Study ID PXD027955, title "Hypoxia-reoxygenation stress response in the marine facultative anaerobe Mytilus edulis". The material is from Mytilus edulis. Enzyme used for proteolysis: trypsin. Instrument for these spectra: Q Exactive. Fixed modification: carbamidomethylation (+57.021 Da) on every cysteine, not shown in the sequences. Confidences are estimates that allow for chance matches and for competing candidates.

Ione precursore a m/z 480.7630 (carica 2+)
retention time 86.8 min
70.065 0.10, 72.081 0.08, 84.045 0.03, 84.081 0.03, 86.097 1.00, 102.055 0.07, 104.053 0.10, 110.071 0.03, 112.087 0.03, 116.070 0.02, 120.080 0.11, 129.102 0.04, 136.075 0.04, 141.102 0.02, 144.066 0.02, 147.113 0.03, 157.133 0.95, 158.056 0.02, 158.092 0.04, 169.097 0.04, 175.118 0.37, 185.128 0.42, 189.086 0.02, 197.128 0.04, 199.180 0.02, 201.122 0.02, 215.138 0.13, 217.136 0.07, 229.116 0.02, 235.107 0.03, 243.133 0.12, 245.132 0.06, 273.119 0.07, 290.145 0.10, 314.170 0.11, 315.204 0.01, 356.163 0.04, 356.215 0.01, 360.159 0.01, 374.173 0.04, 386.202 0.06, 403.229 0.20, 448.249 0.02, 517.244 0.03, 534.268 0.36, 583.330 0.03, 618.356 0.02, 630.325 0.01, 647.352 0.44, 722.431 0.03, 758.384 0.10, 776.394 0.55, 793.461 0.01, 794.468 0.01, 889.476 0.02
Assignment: ALELMLDR
Confidence in the match: very high, 99%
Chemical formula: C41H73N11O13S
Theoretical neutral mass: 959.5110 Da
Precursor mass error: +0.5 ppm
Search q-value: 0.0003
Residues whose order the peaks leave open: none
Interpreted peaks: 84.045 = immonium E-H2O; 86.097 = immonium L/I; 102.055 = immonium E; 104.053 = immonium M; 112.087 = immonium R-NH3; 157.133 = a2; 158.092 = y1-NH3; 175.118 = y1; 185.128 = b2; 201.122 = int(LD-CO); 215.138 = int(LE-CO); 217.136 = int(LM-CO); 229.116 = int(LD); 243.133 = int(LE); 245.132 = int(LM); 273.119 = y2-NH3; 290.145 = y2; 314.170 = b3; 356.163 = int(ELM-H2O); 356.215 = int(LEL); 360.159 = int(MLD); 374.173 = int(ELM); 386.202 = y3-NH3; 403.229 = y3; 517.244 = y4-NH3; 534.268 = y4; 630.325 = y5-NH3; 647.352 = y5; 758.384 = y6-H2O; 776.394 = y6; 889.476 = y7